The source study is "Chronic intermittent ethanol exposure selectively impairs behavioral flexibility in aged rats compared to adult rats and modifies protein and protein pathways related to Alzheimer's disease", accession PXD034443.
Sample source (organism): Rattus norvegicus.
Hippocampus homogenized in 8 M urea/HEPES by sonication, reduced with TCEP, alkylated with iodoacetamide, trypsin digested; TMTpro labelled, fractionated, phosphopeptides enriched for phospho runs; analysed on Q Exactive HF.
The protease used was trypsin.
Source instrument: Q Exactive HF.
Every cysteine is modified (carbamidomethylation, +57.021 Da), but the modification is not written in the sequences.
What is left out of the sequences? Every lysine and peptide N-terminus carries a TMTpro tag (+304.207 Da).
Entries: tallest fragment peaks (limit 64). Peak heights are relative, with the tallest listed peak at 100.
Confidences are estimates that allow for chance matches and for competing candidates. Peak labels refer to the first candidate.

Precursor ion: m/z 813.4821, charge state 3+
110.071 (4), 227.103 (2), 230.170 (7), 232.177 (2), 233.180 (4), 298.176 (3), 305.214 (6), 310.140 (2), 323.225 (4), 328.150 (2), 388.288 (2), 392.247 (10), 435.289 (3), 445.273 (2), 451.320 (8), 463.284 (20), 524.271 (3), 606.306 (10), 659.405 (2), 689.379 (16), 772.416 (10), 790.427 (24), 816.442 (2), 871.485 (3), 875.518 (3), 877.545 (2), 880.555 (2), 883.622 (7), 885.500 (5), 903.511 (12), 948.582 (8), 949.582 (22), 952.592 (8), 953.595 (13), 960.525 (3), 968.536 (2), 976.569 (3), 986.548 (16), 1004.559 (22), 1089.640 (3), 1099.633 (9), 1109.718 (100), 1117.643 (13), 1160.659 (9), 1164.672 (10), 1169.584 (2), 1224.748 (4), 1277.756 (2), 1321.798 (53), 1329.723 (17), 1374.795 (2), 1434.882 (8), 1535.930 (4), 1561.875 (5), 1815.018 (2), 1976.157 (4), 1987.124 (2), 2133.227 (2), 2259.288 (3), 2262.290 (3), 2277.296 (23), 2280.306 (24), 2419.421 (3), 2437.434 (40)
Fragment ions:
internal PE: 227.103
whole tag: 305.214
internal PDP: 310.140
internal PET: 328.150
b1: 392.247
a2: 435.289
b2-H2O: 445.273
y1: 451.320
b2: 463.284
internal PEK: 659.405
b4: 689.379
b5-H2O: 772.416
b5: 790.427
internal PDPEK: 871.485
a6: 875.518
y2: 883.622
b6-H2O: 885.500
b6: 903.511
a7: 976.569
b7-H2O: 986.548
b7: 1004.559
b8-H2O: 1099.633
y4: 1109.718
b8: 1117.643
y5: 1224.748
y6: 1321.798
b10: 1329.723
y7: 1434.882
y8: 1535.930
y12: 1976.157
Proposed sequence: SAPETLTLPDPEKK
Confidence: 99%
Calculated monoisotopic mass: 2437.4250 Da; Precursor mass error: -0.2 ppm; Bond coverage: 11 of 13; Measured neutral mass: 2437.424 Da